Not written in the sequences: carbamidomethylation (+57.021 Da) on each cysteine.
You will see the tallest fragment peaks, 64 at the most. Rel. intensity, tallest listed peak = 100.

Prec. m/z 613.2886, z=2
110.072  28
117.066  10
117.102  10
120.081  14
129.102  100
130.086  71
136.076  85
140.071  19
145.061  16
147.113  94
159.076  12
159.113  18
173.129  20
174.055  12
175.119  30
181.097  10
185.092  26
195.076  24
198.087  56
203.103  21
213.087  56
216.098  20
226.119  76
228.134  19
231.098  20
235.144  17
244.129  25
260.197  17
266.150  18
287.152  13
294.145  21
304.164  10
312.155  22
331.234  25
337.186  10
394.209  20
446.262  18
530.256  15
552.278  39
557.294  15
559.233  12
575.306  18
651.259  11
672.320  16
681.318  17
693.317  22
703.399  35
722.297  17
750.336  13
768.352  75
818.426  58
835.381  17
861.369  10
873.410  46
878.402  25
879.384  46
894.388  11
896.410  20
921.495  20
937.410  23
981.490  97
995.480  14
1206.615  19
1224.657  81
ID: ETVQSEGTGW[Trp->Kynurenin]K (prob. 0.90)
Elemental formula: C51H80N14O21
Mass error: +0.3 ppm
Intensity explained: 39%
Cleavages seen: 8 of 10
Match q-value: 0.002
Neutral mass: 1224.563 Da
Fragment ions:
129.102	y1-H2O
130.086	y1-NH3
147.113	y1
198.087	int. GTG-H2O
203.103	a2
213.087	b2-H2O
216.098	int. GTG
231.098	b2
312.155	b3-H2O
337.186	y2
394.209	y3
552.278	y5
681.318	y6
750.336	y7-H2O
768.352	y7
878.402	y8-H2O
879.384	y8-NH3
896.410	y8
995.480	y9

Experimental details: Species in the dataset: Spodoptera frugiperda and Trichoplusia ni. Sample conditions: strain: Sf21; material: cells; extract: tryptic peptides, high pH reversed-phase prefractionated; method: MaxQuant Andromeda peak list, HCD FTMS. The enzyme used for digestion was trypsin. Note that fragments of known charge are reported as if singly charged.